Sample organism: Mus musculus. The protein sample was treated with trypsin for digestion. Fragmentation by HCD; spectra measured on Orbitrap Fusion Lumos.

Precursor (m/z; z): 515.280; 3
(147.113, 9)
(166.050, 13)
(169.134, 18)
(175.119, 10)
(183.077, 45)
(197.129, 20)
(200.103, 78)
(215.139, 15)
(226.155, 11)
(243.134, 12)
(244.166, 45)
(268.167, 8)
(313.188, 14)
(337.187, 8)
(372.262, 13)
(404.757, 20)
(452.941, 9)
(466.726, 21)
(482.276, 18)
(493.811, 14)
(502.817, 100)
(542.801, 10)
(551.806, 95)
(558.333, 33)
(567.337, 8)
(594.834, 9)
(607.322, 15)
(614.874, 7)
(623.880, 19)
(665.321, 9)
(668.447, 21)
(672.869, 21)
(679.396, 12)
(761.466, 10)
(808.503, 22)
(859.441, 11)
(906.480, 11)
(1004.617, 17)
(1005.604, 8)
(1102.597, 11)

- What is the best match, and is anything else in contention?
  AQLEPVAS(ph)PAKKPK
Confidence: confident, 99%
Close rivals: none close

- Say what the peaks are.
  m/z 502.817: y10-H3PO4^2
m/z 551.806: y10^2
m/z 200.103: b2
m/z 244.166: y2
m/z 183.077: b2-NH3
m/z 808.503: y8-H3PO4
m/z 672.869: y12^2
m/z 668.447: y6
m/z 197.129: internal PV
m/z 404.757: y8-H3PO4^2
m/z 623.880: y12-H3PO4^2
m/z 169.134: internal PV-CO
m/z 607.322: y11-H2O^2
m/z 215.139: internal LE-CO
m/z 313.188: b3
m/z 372.262: y3
m/z 243.134: internal LE
m/z 226.155: y2-H2O
m/z 1102.597: y10
m/z 906.480: y8
m/z 542.801: y10-H2O^2
m/z 147.113: y1
m/z 567.337: y11-H3PO4^2
m/z 268.167: internal PVA